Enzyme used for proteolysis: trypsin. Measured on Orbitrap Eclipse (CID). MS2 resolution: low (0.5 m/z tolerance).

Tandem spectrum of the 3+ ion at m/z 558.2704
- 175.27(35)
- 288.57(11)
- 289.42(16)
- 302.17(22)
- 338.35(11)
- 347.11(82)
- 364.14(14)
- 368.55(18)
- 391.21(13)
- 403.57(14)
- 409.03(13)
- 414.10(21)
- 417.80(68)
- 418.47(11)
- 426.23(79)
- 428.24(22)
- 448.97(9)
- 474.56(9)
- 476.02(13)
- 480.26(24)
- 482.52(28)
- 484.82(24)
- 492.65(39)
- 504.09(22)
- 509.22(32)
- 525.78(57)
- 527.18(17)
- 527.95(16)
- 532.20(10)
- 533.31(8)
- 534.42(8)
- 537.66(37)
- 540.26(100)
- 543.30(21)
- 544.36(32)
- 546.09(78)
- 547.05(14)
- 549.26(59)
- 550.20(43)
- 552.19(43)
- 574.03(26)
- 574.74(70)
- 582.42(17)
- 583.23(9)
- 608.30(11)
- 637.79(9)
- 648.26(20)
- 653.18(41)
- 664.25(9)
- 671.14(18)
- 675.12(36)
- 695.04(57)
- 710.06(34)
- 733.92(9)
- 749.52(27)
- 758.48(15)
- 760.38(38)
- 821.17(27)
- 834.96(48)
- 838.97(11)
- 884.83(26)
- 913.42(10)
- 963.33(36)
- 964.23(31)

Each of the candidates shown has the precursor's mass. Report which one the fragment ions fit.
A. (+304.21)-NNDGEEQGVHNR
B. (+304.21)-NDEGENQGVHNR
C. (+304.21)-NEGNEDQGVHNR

A, which is (+304.21)-NNDGEEQGVHNR. Ion types: b and y; matched: 12 for A, 9 for B and 9 for C.

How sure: almost certain
Marked peaks: 175.27 (y1), 391.21 (a1), 426.23 (y3), 482.52 (b6++), 484.82 (y8++), 546.09 (b7++), 574.74 (b8++), 582.42 (y5), 648.26 (b3), 963.33 (b6)